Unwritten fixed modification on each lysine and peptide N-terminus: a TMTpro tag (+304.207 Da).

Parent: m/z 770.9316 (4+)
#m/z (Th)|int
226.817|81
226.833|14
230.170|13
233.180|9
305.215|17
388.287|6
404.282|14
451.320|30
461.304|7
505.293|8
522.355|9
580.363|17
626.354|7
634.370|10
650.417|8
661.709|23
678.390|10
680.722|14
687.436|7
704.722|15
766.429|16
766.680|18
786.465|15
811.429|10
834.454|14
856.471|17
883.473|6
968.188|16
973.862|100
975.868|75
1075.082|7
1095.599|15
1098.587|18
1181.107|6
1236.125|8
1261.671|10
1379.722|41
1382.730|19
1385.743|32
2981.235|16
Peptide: VGVSGLYDRPSKDEIFEEK
P(correct): 99%
PTMs: only the fixed ones; Formula: C120[13C]21H225N27[15N]6O42; Calculated monoisotopic mass: 3079.7012 Da; Mass error: -1.3 ppm; Share of listed intensity explained: 27%; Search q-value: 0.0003; Protein's organism: Bdellovibrio bacteriovorus
Explained peaks:
| m/z | ion |
|---|---|
| 305.215 | intact tag |
| 404.282 | b1+ |
| 451.320 | y1+ |
| 461.304 | b2+ |
| 580.363 | y2+ |
| 626.354 | b9++ |
| 661.709 | b13+++ |
| 704.722 | b14+++ |
| 766.429 | precursor-H2O++++ |
| 766.680 | precursor-NH3++++ |
| 834.454 | b17+++ |
| 856.471 | y4+ |
| 1095.599 | b8+ |

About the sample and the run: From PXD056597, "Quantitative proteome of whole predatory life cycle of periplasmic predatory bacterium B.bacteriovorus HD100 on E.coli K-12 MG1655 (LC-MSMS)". Species of origin: Bdellovibrio bacteriovorus HD100. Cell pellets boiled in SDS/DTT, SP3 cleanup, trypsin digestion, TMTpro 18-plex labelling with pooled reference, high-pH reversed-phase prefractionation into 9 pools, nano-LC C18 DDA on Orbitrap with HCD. Conditions of this sample: strain: HD100 and K-12 MG1655; material: cell pellet; genotype: wild type; medium: Ca/HEPES buffer. Peptides were produced with trypsin as the protease. Instrument for these spectra: Orbitrap Fusion Lumos.